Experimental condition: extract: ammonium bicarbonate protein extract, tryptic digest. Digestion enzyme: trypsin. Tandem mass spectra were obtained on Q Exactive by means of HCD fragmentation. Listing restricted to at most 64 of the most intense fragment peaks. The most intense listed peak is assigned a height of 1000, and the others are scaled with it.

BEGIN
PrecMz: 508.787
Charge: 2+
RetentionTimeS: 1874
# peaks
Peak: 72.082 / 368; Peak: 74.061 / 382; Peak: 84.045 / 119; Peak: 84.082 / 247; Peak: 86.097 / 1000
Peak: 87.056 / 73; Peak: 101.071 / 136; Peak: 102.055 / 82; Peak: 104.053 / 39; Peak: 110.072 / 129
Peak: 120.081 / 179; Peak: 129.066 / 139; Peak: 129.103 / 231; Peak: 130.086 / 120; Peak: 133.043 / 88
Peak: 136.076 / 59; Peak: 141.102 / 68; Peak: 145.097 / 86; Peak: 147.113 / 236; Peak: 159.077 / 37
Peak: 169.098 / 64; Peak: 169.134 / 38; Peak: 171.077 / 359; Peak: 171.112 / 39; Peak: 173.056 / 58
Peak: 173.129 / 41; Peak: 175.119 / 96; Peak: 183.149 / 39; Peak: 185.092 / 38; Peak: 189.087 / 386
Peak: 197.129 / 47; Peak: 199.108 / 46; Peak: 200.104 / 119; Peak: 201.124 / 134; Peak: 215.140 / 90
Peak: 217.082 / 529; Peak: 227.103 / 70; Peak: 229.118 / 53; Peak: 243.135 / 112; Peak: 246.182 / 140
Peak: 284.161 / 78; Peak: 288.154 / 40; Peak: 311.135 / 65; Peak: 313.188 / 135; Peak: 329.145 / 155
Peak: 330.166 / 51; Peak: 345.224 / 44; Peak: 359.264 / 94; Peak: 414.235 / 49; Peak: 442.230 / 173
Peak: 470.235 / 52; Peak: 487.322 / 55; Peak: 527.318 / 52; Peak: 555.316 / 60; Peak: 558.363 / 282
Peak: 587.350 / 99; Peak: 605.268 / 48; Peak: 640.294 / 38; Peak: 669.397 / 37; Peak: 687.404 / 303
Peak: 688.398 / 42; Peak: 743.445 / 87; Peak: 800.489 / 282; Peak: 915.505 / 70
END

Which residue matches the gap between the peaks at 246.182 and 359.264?
Gap: 113.082 | Match: leucine or isoleucine (L/I) | Residue mass: 113.084

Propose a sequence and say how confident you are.
TDLEAQIVK (confident)

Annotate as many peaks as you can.
imm(V) (72.082), a1 (74.061), imm(E-H2O) (84.045), imm(K-NH3) (84.082), imm(L/I) (86.097), imm(Q) (101.071), imm(E) (102.055), y1-H2O (129.103), y1-NH3 (130.086), y1 (147.113), a2 (189.087), internal AQ (200.104), internal DL-CO (201.124), internal LE-CO (215.140), b2 (217.082), internal DL (229.118), internal LE (243.135), y2 (246.182), internal EAQ-H2O (311.135), internal AQI (313.188), internal EAQ (329.145), b3 (330.166), y3 (359.264), internal LEAQ (442.230), y4 (487.322), y5 (558.363), b6-H2O (640.294), y6-H2O (669.397), y6 (687.404), y7 (800.489)